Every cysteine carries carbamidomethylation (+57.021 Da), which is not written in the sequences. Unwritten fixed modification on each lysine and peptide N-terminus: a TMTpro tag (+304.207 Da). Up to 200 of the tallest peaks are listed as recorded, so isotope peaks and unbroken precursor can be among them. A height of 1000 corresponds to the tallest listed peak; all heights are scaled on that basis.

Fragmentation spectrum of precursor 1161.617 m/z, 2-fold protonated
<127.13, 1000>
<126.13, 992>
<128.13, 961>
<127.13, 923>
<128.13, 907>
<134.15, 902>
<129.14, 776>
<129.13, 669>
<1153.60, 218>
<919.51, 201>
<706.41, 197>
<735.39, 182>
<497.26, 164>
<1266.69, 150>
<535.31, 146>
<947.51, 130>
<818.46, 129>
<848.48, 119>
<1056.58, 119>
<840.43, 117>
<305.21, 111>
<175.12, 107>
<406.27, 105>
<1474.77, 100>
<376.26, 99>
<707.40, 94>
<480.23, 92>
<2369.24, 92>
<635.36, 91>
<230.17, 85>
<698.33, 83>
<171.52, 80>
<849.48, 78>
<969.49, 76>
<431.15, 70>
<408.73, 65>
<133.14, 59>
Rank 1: TEAEIAHIALETLEGHQR
Reliability: very likely
Modifications: only the fixed ones
Elemental formula: C94[13C]7H165N27[15N]2O33
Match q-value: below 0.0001
Measured neutral mass: 2321.219 Da
Order not fixed by the main ion series: A3-E4, A9-L10, T12-E14, G15-Q17
Peaks accounted for:
y1 175.12
y4 497.26
y7 840.43
y8 969.49
y10 1153.60
y11 1266.69
y13 1474.77
b1 406.27
b2 535.31
b4 735.39
b5 848.48
b6 919.51
b7 1056.58
y4-17 480.23
reporter ion 126.13
reporter ion 127.13
reporter ion 127.13
reporter ion 128.13
reporter ion 128.13
reporter ion 129.13
reporter ion 129.14
reporter ion 133.14
reporter ion 134.15
b5 M+1 849.48

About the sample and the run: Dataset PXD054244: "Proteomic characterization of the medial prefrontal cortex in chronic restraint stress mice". Sample source (organism): Mus musculus. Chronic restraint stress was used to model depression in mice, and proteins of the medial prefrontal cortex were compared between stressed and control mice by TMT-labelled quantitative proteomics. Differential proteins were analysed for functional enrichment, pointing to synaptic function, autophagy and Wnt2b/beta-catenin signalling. Sample conditions: material: medial prefrontal cortex. Proteins were proteolysed with trypsin. Instrument used: Orbitrap Fusion Lumos.